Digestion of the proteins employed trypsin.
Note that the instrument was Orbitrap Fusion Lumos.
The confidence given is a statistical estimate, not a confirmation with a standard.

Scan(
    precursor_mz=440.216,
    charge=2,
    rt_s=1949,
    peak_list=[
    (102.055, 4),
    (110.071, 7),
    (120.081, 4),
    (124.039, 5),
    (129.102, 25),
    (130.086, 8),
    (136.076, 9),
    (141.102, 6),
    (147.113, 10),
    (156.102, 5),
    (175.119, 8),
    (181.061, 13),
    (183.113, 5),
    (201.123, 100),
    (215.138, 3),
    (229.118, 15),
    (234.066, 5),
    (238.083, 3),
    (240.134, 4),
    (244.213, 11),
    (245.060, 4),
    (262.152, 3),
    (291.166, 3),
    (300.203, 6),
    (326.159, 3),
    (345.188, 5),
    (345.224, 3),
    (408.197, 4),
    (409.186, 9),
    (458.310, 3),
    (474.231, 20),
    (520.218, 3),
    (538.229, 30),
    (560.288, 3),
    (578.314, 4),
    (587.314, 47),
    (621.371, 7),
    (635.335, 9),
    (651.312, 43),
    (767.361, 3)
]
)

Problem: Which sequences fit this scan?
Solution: DIIEM[+15.9949]SR
Reliability: 99%

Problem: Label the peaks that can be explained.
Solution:
201.123 a(2)
587.314 y(5)-CH4SO
651.312 y(5)
538.229 y(4)
474.231 y(4)-CH4SO
229.118 b(2)
409.186 y(3)
175.119 y(1)
345.188 y(3)-CH4SO
102.055 immonium E
326.159 y(5)++
520.218 y(4)-H2O
262.152 y(2)